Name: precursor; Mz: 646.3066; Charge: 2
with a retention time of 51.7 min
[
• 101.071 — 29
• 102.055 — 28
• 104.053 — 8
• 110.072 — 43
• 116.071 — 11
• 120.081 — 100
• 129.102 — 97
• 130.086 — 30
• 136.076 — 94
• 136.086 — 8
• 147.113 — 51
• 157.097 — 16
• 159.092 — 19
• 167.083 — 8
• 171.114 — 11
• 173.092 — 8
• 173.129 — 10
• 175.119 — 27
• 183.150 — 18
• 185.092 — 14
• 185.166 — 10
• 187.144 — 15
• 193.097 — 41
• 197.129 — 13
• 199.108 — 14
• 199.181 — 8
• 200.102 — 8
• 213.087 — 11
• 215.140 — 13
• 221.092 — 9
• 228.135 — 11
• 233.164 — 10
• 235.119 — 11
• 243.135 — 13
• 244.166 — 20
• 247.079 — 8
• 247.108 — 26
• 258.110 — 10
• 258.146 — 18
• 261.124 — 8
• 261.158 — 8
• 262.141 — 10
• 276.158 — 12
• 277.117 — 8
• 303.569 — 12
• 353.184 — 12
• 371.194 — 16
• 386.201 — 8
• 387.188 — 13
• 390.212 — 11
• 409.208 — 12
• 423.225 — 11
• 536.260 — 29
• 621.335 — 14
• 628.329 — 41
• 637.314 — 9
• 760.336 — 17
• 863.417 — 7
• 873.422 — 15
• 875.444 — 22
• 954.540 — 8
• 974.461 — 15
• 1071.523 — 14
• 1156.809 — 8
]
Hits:
1) GYPTIC(+71.04)YFEK - 0.99
Mods: propionamide on C6
Formula: C61H86N12O17S
Mass error: +2.5 ppm
Explained intensity: 47%
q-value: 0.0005
Neutral mass: 1290.599 Da
Order not fixed by the main ion series: G1-Y2, C6-Y7
Matched peaks:
* 102.055 = Imm-E
* 120.081 = Imm-F
* 129.102 = y(1)-H2O
* 130.086 = y(1)-NH3
* 136.076 = Imm-Y
* 147.113 = y(1)
* 193.097 = a(2)
* 221.092 = b(2)
* 258.146 = y(2)-H2O
* 276.158 = y(2)
* 423.225 = y(3)
* 536.260 = y(8)++
* 760.336 = y(5)
* 873.422 = y(6)
* 974.461 = y(7)
* 1071.523 = y(8)

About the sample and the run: This sample is of Bos taurus origin. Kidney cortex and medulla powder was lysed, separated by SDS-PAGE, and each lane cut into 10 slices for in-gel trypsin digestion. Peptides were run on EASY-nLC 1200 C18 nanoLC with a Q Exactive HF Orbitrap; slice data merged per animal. Sample conditions: strain: German Holstein; material: kidney cortex and medulla; medium: total mixed ration, 15% crude protein. The digest was prepared with trypsin. For these measurements the instrument was Q Exactive HF.